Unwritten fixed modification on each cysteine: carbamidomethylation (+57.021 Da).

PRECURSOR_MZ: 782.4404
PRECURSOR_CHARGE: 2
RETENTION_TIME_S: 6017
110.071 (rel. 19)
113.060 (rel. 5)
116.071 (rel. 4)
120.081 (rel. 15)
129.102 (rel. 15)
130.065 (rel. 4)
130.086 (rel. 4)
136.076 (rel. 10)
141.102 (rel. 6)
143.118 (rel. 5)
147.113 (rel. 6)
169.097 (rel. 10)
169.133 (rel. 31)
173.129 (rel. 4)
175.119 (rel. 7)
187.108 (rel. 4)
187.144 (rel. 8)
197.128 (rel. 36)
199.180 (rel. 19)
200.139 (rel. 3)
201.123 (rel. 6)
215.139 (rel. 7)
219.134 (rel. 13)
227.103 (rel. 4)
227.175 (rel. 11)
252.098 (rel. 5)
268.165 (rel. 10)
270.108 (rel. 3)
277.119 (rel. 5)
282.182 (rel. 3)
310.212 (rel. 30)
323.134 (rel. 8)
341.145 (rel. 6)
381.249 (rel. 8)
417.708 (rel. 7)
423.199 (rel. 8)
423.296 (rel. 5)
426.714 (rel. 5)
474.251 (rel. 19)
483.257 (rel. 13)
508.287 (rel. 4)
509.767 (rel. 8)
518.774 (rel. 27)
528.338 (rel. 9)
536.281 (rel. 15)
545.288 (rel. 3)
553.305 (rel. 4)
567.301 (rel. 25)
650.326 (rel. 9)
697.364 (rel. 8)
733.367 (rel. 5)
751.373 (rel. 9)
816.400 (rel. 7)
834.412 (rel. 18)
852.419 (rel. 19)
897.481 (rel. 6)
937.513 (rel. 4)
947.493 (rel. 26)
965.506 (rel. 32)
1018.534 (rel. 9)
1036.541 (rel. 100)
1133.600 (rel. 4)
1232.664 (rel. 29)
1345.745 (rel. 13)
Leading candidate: AVDHINTTIAPVLIS (0.99)
Elemental formula: C70H118N18O22
Error: -0.4 ppm
Bond coverage: 10 of 14
Source protein: phosphopyruvate hydratase (ENO2, A6QR19)
Residues: 65-79
Measured neutral mass: 1562.866 Da
Cleavage: one end was not made by the enzyme
Stretches of unproven order: A1-H4, I14-S15
Peaks accounted for: 110.07 imm H, 141.10 internal AP-CO, 143.12 a2, 169.10 internal AP, 169.13 internal PV-CO, 187.14 internal TI-CO, 197.13 internal PV, 199.18 internal LI-CO, 201.12 y2-H2O, 215.14 internal TI, 219.13 y2, 227.18 internal LI, 268.17 internal APV, 282.18 internal IAP, 310.21 internal PVL, 381.25 internal IAPV, 417.71 b8-H2O++, 423.20 b4, 423.30 internal PVLI, 426.71 b8++, 474.25 b9-H2O++, 483.26 b9++, 508.29 a5, 509.77 b10-H2O++, 518.77 b10++, 528.34 y5, 536.28 b5, 567.30 b11++, 650.33 b6, 733.37 b7-H2O, 751.37 b7, 834.41 b8-H2O, 852.42 b8, 937.51 a9, 947.49 b9-H2O, 965.51 b9, 1018.53 b10-H2O, 1036.54 b10, 1133.60 b11, 1232.66 b12, 1345.75 b13

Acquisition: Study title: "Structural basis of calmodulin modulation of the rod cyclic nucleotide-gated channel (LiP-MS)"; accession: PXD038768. The sample under study is from Bos taurus. Sample conditions: material: rod outer segment membranes. The peptides result from digestion with trypsin. Recorded with HCD fragmentation (instrument: Orbitrap Exploris 480).